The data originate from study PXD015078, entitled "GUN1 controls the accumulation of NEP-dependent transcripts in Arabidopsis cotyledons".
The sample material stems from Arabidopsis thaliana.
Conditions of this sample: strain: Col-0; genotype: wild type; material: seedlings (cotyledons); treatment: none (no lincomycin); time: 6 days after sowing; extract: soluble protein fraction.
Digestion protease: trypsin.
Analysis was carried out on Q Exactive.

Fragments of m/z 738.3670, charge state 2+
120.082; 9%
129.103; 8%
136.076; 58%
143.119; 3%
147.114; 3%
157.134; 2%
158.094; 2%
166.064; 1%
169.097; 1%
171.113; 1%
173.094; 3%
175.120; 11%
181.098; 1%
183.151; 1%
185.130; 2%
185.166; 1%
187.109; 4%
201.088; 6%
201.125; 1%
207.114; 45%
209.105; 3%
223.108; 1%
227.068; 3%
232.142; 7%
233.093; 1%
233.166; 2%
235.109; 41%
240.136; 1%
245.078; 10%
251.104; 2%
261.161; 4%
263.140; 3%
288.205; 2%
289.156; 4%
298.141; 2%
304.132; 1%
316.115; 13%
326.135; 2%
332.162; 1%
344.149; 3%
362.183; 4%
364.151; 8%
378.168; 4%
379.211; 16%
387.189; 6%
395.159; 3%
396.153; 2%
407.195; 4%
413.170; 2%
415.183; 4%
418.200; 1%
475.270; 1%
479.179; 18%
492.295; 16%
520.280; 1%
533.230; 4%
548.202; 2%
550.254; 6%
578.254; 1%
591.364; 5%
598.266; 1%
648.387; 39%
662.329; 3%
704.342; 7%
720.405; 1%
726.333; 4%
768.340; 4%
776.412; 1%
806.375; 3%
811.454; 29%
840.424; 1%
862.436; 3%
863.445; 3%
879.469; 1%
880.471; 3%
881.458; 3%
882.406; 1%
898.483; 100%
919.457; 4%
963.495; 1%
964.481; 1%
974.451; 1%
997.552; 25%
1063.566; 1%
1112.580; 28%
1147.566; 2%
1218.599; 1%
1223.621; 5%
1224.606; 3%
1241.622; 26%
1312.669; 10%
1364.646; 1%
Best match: YAEDVSYGVIFGR, probability 0.99
Modifications: none; Formula: C68H98N16O21; Calculated monoisotopic mass: 1474.7092 Da; Share of listed intensity explained: 84%; Backbone bonds with an ion: 12 of 12; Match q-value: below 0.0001; Residues whose order the peaks leave open: none
Fragment annotation: 175.120 = y1; 232.142 = y2; 379.211 = y3; 492.295 = y4; 591.364 = y5; 648.387 = y6; 811.454 = y7; 898.483 = y8; 997.552 = y9; 1112.580 = y10; 1241.622 = y11; 1312.669 = y12; 235.109 = b2; 364.151 = b3; 479.179 = b4; 578.254 = b5; 158.094 = y1-NH3; 362.183 = y3-NH3; 475.270 = y4-NH3; 880.471 = y8-H2O; 881.458 = y8-NH3; 1223.621 = y11-H2O; 1224.606 = y11-NH3; 207.114 = a2; 550.254 = a5; 169.097 = internal VS-H2O; 173.094 = internal AE-CO; 187.109 = internal VS; 201.088 = internal AE; 223.108 = internal SY-CO; 227.068 = internal ED-H2O; 233.093 = internal SY-H2O; 233.166 = internal IF-CO; 245.078 = internal ED; 251.104 = internal SY; 261.161 = internal IF; 316.115 = internal AED; 326.135 = internal EDV-H2O; 344.149 = internal EDV; 407.195 = internal VSYG; 415.183 = internal AEDV; 120.082 = F immonium; 136.076 = Y immonium